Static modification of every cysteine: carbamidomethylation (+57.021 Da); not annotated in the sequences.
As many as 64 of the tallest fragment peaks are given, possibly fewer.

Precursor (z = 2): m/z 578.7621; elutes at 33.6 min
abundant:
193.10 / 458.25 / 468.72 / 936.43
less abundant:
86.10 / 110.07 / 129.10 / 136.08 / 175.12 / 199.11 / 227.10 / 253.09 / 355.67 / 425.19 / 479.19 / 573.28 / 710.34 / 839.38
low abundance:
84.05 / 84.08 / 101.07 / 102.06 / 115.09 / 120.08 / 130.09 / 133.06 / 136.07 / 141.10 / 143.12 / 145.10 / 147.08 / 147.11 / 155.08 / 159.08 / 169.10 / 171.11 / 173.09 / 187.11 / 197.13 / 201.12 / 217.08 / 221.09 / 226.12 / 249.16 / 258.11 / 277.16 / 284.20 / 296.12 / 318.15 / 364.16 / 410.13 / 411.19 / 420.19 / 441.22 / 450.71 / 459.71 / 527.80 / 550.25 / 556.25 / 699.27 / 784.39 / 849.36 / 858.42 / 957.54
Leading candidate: GYPEHDPWR [99%]
PTMs: none
Calculated mass: 1155.5098 Da
Precursor error: -0.1 ppm
Bonds covered: 7 of 8
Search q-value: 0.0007
Measured neutral mass: 1155.510 Da
Residues whose order the peaks leave open: P7-W8
Fragment matches:
84.05	Imm-E-H2O
102.06	Imm-E
110.07	Imm-H
136.08	Imm-Y
175.12	y1
193.10	a2
199.11	PE-CO internal
221.09	b2
227.10	PE internal
253.09	HD internal
318.15	b3
355.67	y5(2+)
364.16	PEH internal
411.19	y6-H2O(2+)
420.19	y6(2+)
441.22	y3-NH3
458.25	y3
459.71	y7-H2O(2+)
468.72	y7(2+)
479.19	PEHD internal
550.25	y8(2+)
556.25	y4-NH3
573.28	y4
699.27	b6
710.34	y5
839.38	y6
936.43	y7

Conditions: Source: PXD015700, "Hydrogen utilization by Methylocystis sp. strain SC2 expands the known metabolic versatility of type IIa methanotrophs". The sample comes from Methylocystis hydrogenophila. The digest was prepared with trypsin. Instrument for these spectra: Q Exactive.